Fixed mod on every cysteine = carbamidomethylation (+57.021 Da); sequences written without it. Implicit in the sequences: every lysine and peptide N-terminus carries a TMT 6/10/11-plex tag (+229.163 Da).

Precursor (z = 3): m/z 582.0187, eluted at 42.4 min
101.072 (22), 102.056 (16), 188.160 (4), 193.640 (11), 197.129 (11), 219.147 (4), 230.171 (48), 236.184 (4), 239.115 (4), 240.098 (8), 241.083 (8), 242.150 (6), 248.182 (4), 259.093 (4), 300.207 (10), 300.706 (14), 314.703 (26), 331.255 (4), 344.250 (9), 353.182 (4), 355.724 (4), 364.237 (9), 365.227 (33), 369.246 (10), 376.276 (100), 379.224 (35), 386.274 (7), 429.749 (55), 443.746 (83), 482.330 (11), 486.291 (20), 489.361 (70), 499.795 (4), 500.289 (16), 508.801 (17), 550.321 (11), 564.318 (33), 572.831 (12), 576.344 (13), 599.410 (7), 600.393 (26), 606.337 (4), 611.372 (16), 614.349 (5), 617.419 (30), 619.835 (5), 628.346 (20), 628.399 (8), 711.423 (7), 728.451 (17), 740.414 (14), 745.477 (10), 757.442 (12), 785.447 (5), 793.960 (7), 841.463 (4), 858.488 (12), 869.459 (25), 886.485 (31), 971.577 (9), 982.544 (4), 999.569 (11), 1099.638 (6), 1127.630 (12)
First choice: RLEEELQQLK
ID confidence: secure, 99%
Alternative assignments: none
Modifications: only the fixed ones
Formula: C71[13C]8H136N18[15N]2O23
Calculated mass: 1743.0296 Da
Precursor error: +2.7 ppm
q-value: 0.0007
From protein: Cytoskeleton-associated protein 4 (Ckap4, Q8BMK4)
Taxon: Mus musculus
Measured neutral mass: 1743.034 Da
Order not fixed by the main ion series: L2-E3
Fragment matches: 101.072 [imm Q], 102.056 [imm E], 193.640 [b(1)²⁺], 230.171 [whole tag], 241.083 [EE-H2O internal], 242.150 [LQ internal], 259.093 [EE internal], 314.703 [b(3)²⁺], 376.276 [y(1)], 379.224 [b(4)²⁺], 386.274 [b(1)], 443.746 [b(5)²⁺], 482.330 [b(2)-NH3], 489.361 [y(2)], 500.289 [b(6)²⁺], 564.318 [b(7)²⁺], 576.344 [precursor-NH3³⁺], 599.410 [y(3)-H2O], 611.372 [b(3)-NH3], 614.349 [y(8)-H2O²⁺], 617.419 [y(3)], 619.835 [b(8)-NH3²⁺], 628.346 [b(8)²⁺], 628.399 [b(3)], 728.451 [y(4)-NH3], 740.414 [b(4)-NH3], 745.477 [y(4)], 757.442 [b(4)], 858.488 [a(5)], 869.459 [b(5)-NH3], 886.485 [b(5)], 971.577 [a(6)], 982.544 [b(6)-NH3], 999.569 [b(6)], 1099.638 [a(7)], 1127.630 [b(7)]

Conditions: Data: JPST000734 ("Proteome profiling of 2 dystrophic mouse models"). Biological source: Mus musculus. Recorded for this sample: strain: C57BL/6 background; material: tibialis anterior muscle; health: mixed: healthy and Duchenne muscular dystrophy models; time: 80 weeks of age; multiplexed genotypes: wild type, mdx, mdx52 (3 mice each); fraction: IEF fraction 67. The digest was prepared with trypsin. Note that the data were acquired on Q Exactive with HCD fragmentation.